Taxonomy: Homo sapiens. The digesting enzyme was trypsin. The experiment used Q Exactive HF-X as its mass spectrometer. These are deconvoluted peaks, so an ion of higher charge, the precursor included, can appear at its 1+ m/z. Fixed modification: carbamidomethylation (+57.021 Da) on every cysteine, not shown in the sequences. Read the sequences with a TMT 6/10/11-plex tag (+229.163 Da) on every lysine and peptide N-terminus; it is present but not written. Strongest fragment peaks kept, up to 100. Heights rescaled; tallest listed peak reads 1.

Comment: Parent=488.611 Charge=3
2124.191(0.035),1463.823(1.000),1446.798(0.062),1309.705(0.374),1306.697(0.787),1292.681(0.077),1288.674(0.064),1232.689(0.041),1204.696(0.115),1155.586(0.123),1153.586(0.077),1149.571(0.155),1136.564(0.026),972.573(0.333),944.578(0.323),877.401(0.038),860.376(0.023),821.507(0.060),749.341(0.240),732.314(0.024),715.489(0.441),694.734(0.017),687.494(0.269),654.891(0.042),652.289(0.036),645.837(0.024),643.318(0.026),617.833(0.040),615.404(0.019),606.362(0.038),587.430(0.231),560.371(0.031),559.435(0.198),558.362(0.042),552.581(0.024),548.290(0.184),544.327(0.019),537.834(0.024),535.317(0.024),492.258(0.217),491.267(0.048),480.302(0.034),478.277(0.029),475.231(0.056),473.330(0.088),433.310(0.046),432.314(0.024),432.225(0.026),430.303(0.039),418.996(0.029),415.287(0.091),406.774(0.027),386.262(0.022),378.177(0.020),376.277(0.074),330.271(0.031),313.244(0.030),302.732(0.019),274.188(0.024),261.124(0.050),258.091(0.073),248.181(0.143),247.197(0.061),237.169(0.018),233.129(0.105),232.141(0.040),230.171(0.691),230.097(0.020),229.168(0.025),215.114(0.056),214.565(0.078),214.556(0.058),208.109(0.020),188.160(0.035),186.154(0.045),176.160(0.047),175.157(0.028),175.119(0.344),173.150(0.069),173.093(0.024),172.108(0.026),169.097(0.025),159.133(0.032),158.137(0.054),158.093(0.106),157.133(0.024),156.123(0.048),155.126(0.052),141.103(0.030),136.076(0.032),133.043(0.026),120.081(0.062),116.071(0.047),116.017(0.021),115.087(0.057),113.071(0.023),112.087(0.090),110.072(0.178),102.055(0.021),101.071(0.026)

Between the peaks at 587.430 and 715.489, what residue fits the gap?
The gap comes to 128.059. The residue that fits is glutamine (Q), residue mass 128.059.

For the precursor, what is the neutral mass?
That works out to 1462.811 Da: (m/z − 1.00728) × 3.

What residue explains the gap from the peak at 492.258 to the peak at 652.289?
With a residue mass of 160.031, cysteine (C) with carbamidomethylation matches the gap of 160.031.

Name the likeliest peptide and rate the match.
1. KQPCPYGR, 99%

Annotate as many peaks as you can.
101.071 → imm Q
112.087 → imm R-NH3
133.043 → imm C(cam)
136.076 → imm Y
158.093 → y1-NH3
175.119 → y1
215.114 → y2-NH3
230.171 → intact tag
232.141 → y2
378.177 → y3-NH3
406.774 → b3^2+
475.231 → y4-NH3
478.277 → b4-NH3^2+
492.258 → y4
535.317 → b5^2+
559.435 → a1
587.430 → b1
652.289 → y5
687.494 → a2
715.489 → b2
732.314 → y6-NH3
749.341 → y6
860.376 → y7-NH3
877.401 → y7
944.578 → a4
972.573 → b4
1204.696 → a6
1232.689 → b6
1463.823 → precursor

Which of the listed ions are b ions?
b1, b2, b3, b4, b5 and b6.

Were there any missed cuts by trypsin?
1, on the C-terminal side of K1.

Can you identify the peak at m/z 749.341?
Ion y6 is the peak at m/z 749.341: the last 6 residues (PCPYGR), charge 1+.